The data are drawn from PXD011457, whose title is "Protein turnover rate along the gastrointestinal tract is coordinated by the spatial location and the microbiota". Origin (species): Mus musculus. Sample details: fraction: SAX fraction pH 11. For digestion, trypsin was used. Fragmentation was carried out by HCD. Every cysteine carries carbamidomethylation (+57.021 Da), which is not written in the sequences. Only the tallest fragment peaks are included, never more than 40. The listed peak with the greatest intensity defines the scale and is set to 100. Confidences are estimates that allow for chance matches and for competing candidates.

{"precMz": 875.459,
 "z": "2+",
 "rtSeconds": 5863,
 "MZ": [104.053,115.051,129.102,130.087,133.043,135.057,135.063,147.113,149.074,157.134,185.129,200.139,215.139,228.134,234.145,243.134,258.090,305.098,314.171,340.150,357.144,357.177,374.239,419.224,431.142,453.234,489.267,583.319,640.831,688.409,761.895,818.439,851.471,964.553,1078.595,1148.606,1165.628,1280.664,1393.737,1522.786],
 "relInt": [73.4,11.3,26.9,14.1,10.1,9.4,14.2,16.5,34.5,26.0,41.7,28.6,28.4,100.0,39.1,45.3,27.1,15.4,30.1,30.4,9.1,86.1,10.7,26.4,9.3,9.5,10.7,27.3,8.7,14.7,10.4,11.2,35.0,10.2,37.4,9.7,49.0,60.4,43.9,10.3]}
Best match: [+43.0058]-ALELDSNLYRIGQSK [very likely, 85%]
Calculated mass: 1748.9057 Da
Bonds covered: 12 of 14
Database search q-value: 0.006
From protein: Myosin-9 (Myh9, Q8VDD5)
Position in protein: 746-760
Peak annotations:
  228.134 b2
  357.177 b3
  1280.664 y11
  1165.628 y10
  243.134 internal LE
  1393.737 y12
  234.145 y2
  1078.595 y9
  851.471 y7
  200.139 a2
  215.139 internal LE-CO
  583.319 y10++
  129.102 y1-H2O
  419.224 y4
  147.113 y1
  688.409 y6
  130.087 y1-NH3
  115.051 b1
  818.439 y14++
  761.895 y13++
  1522.786 y13
  964.553 y8
  1148.606 y10-NH3
  640.831 y11++